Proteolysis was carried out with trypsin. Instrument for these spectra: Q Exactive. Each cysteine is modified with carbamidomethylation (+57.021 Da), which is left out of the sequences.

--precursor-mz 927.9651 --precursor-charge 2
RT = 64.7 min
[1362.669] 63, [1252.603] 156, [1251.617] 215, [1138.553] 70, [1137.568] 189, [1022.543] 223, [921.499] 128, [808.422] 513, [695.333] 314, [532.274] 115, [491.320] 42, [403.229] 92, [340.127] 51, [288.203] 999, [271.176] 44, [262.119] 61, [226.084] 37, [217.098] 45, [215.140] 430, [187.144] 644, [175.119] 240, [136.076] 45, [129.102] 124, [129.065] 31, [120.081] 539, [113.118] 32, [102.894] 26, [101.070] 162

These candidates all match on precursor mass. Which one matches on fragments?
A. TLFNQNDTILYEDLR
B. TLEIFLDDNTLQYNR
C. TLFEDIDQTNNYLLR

The answer is TLFNQNDTILYEDLR, option A. Match counts for b and y ions: 11 for A, 3 for B and 3 for C.

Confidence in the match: confident, 99%
Interpreted peaks: y1 at 175.119; y2 at 288.203; y3 at 403.229; y4 at 532.274; y5 at 695.333; y6 at 808.422; y7 at 921.499; y8 at 1022.543; y9 at 1137.568; y10 at 1251.617; b2 at 215.140; y2-NH3 at 271.176; y11-NH3 at 1362.669; a2 at 187.144; internal FN at 262.119; imm Q at 101.070; imm F at 120.081; imm Y at 136.076